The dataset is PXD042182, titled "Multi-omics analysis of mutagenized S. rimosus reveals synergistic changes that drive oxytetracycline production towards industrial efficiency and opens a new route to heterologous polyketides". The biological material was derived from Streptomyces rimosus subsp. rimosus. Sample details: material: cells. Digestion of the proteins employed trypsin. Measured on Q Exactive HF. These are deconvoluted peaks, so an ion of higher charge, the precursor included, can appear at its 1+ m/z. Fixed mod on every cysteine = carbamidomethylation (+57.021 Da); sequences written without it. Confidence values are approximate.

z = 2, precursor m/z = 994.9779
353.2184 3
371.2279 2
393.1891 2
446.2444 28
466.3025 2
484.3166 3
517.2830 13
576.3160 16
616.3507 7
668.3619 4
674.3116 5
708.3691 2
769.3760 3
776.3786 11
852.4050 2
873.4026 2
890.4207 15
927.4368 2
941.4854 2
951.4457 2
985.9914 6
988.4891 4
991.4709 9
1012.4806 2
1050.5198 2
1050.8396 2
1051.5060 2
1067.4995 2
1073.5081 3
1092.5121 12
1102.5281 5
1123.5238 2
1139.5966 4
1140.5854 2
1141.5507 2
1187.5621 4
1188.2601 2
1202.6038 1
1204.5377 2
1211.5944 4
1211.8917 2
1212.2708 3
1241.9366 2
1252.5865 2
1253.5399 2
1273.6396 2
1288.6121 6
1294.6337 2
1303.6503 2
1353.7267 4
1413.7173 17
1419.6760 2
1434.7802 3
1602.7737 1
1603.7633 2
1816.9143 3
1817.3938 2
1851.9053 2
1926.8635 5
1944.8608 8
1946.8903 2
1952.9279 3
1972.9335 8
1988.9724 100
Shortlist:
  SAGAVDTVTGDVLEPSDAER, 0.90
Theoretical neutral mass: 1987.9334 Da; Error: +3.9 ppm; Intensity explained: 6%; Backbone bonds with an ion: 6 of 19; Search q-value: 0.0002; From protein: KsdD-like steroid dehydrogenase (SRIMR7_32990, A0ABY3Z9I2); Residues the ladder does not order: A2-V5, D6-V8, G10-V12, L13-E14, P15-R20
Peaks accounted for: 674.3116 [y(6)] | 1187.5621 [y(11)] | 1288.6121 [y(12)] | 1603.7633 [y(15)] | 951.4457 [y(19)++] | 1073.5081 [b(12)]